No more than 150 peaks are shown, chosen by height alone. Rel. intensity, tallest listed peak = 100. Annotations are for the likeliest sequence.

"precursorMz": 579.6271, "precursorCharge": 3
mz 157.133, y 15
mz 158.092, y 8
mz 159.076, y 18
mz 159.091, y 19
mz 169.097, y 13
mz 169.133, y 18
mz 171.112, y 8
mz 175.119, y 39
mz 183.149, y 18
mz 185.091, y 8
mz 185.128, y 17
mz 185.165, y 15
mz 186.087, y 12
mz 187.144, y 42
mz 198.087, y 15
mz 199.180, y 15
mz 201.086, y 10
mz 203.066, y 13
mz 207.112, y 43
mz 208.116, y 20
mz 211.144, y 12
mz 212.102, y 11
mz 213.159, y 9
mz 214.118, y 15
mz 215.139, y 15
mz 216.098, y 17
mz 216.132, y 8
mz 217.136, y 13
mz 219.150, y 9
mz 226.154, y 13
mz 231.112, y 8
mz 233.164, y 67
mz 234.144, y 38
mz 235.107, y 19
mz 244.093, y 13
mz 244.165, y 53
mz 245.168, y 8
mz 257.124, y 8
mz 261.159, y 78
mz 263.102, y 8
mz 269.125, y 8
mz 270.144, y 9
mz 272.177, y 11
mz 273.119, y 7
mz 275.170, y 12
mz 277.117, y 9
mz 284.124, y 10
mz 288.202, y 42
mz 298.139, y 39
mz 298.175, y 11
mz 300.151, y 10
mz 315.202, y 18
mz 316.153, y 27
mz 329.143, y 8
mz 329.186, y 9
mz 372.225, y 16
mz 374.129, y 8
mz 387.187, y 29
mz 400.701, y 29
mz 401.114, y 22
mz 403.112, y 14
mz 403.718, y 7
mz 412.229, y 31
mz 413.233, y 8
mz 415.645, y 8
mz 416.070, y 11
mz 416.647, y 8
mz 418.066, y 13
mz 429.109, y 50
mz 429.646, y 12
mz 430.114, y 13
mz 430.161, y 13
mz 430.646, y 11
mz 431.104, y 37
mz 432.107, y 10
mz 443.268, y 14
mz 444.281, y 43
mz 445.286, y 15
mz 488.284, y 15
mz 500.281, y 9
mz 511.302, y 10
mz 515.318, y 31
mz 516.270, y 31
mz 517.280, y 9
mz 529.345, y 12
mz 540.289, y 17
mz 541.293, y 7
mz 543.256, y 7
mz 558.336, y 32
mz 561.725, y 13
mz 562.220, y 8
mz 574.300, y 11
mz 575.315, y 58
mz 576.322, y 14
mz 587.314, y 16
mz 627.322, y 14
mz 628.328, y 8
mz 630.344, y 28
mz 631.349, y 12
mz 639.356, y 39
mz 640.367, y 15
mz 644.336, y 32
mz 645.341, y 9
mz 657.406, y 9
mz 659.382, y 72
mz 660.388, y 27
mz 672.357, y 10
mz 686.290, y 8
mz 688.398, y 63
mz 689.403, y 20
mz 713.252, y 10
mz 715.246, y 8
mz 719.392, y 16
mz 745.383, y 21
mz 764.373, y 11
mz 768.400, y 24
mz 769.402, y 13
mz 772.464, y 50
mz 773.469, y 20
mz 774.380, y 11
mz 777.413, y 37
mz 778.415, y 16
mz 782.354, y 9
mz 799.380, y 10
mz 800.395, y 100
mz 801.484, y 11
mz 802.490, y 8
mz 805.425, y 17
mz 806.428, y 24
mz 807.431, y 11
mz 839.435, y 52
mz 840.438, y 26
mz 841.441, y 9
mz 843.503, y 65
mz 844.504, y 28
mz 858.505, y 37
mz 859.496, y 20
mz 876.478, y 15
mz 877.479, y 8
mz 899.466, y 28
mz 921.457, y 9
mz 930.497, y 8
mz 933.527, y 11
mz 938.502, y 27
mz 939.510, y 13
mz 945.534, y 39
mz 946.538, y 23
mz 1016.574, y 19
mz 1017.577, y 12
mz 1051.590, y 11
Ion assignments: y3 +GAK 275.170 | y4 +H 412.229 | y5 +V 511.302 | y7 +GA 639.356 | y8 +E 768.400 | y9 +A 839.435 | y10 +V 938.502 | y11 +L 1051.590 | b3 +AGQ 257.124 | b6 +NEW 686.290 | b7 +L 799.380 | b7-NH3 782.354 | imm W 159.091 | y4 M+1 413.233 | y8 M+1 769.402 | y9 M+1 840.438 | y9 M+2 841.441 | y10 M+1 939.510
Assignment: AGQNEWLVAEGAVHGAK
Est. probability: 90%
Modified residues: none; Chemical formula: C76H117N23O24; Theoretical neutral mass: 1735.8642 Da; Precursor error: -2.7 ppm; Explained intensity: 11%; Bonds covered: 9 of 16; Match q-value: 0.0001; Protein: Ribonuclease R (rnr, Q5LN82); Location: 164-180; Protein's organism: Ruegeria pomeroyi; Observed mass: 1735.859 Da; Order not shown by the fragments: A1-Q3, N4-W6, G11-A12, G15-K17
Apparently also in the isolation window: AAASGLLSAEIR, 2+, precursor 579.83. Ions: y1 175.119 | b3 214.118 | y2 288.202 | y4 488.284 | y5 575.315 | y6 688.398 | y7 801.484 | y8 858.505 | y9 945.534 | y10 1016.574

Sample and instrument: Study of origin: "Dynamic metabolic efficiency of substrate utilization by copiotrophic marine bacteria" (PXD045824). Species listed for the study: Alteromonas macleodii and Ruegeria pomeroyi DSS-3. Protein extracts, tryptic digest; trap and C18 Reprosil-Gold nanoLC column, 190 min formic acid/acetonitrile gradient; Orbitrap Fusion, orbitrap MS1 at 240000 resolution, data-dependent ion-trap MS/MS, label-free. Sample conditions: strain: DSS-3; material: cells; medium: acetate. Proteins were proteolysed with trypsin. Data were collected on Orbitrap Fusion.